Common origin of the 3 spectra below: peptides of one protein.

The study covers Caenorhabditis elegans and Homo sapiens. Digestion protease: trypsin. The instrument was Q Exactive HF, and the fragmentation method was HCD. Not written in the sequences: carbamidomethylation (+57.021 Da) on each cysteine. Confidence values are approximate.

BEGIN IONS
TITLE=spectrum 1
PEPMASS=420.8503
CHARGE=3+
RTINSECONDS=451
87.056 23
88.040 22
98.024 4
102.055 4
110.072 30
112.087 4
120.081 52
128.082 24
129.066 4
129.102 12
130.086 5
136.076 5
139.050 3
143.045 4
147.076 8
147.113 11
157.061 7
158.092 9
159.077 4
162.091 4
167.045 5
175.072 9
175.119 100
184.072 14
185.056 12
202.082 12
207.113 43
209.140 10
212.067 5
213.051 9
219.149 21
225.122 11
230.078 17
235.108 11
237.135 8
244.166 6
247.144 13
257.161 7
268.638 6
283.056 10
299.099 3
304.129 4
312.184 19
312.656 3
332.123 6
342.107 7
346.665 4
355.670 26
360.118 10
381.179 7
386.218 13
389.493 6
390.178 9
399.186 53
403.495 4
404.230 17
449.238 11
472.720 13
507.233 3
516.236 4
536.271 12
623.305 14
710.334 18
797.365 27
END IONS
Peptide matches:
- NDSFSSSSHHR, probability 0.99
Fragment annotation:
87.056,a1
88.040,immonium D
110.072,immonium H
112.087,immonium R-NH3
120.081,immonium F
147.076,internal SS-CO
157.061,internal SS-H2O
158.092,y1-NH3
175.072,internal SS
175.119,y1
202.082,a2
207.113,internal SF-CO
212.067,b2-H2O
213.051,b2-NH3
225.122,y3²⁺
230.078,b2
235.108,internal SF
268.638,y4²⁺
299.099,b3-H2O
346.665,y6-H2O²⁺
355.670,y6²⁺
390.178,y7-H2O²⁺
399.186,y7²⁺
449.238,y3
472.720,y8²⁺
507.233,y9-H2O²⁺
516.236,y9²⁺
536.271,y4
623.305,y5
710.334,y6
797.365,y7

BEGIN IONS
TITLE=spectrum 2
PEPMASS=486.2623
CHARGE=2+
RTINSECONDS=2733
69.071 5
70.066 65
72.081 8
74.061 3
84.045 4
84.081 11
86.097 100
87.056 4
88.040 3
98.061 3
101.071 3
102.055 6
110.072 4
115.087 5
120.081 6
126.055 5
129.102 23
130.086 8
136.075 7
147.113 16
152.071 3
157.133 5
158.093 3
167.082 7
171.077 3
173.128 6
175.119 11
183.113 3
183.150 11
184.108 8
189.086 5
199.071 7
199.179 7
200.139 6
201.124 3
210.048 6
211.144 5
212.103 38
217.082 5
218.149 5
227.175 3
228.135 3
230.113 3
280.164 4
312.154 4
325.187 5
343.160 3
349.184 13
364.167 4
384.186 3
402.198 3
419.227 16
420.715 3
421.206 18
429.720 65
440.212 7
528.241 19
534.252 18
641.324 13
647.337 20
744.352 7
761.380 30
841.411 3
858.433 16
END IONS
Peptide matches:
- IPNLDSNAK, probability 0.99
Fragment annotation:
70.066,immonium P
84.081,immonium K-NH3
86.097,immonium L/I
87.056,immonium N
88.040,immonium D
129.102,y1-H2O
130.086,y1-NH3
147.113,y1
183.150,a2
184.108,internal PN-CO
200.139,y2-H2O
201.124,y2-NH3
211.144,b2
212.103,internal PN
218.149,y2
228.135,internal NL
325.187,b3
343.160,internal NLD
402.198,y4-NH3
419.227,y4
420.715,y8-H2O²⁺
421.206,y8-NH3²⁺
429.720,y8²⁺
440.212,internal PNLD
534.252,y5
647.337,y6
744.352,y7-NH3
761.380,y7
841.411,y8-NH3
858.433,y8

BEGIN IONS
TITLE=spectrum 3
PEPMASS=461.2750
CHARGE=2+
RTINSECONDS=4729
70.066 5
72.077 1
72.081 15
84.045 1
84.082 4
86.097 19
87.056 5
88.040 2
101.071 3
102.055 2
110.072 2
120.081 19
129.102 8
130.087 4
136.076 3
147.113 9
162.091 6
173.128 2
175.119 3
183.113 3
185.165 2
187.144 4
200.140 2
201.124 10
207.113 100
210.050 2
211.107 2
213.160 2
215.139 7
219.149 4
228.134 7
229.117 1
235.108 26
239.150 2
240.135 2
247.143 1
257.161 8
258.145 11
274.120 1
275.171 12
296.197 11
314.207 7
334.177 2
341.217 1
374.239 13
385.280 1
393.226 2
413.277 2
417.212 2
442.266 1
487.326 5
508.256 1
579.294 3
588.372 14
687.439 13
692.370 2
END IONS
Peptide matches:
- SFVTIVQK, probability 0.99
Fragment annotation:
72.081,immonium V
84.045,immonium Q-NH3
84.082,immonium K-NH3
86.097,immonium L/I
101.071,immonium Q
120.081,immonium F
129.102,y1-H2O
130.087,y1-NH3
147.113,y1
173.128,internal VT-CO
183.113,internal VT-H2O
185.165,internal IV-CO
187.144,internal TI-CO
200.140,internal VQ-CO
201.124,internal VT
207.113,a2
213.160,internal IV
215.139,internal TI
219.149,internal FV-CO
228.134,internal VQ
235.108,b2
247.143,internal FV
257.161,y2-H2O
258.145,y2-NH3
275.171,y2
296.197,internal VTI-H2O
314.207,internal VTI
334.177,b3
341.217,internal IVQ
374.239,y3
413.277,internal VTIV
417.212,b4-H2O
442.266,internal TIVQ
487.326,y4
588.372,y5
687.439,y6

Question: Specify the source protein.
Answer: RRM domain-containing protein (hrpu-2, G4SPY0, Caenorhabditis elegans).

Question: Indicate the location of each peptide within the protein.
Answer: IPNLDSNAK (99-107), SFVTIVQK (432-439), NDSFSSSSHHR (606-616).

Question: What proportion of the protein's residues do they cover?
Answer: 28 of 678 residues; coverage 4%.